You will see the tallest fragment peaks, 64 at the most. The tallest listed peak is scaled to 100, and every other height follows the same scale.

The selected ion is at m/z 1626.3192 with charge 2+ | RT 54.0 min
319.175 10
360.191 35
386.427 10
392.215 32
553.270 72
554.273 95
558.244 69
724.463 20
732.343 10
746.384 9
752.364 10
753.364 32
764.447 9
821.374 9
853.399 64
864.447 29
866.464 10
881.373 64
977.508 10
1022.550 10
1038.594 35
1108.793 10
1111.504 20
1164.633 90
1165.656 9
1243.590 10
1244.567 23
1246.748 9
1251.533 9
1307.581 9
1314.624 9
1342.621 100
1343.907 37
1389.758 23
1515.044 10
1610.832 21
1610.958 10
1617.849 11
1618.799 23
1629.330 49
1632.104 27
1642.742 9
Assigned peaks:
y3	319.18
y5	553.27
y8	866.46
b7	881.37
b9-H2O	1111.50
y11	1164.63
a11	1314.62
b11	1342.62
Potential peptides: {"MTQIMFETFNVPAMYVAIQAVLSLYASGR": "possible, 60%", "something else": "possible, 40%"}
Measured neutral mass: 3250.624 Da

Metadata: The origin of the sample is Ovis aries. Protease for the digest: trypsin. The instrument used was timsTOF Pro.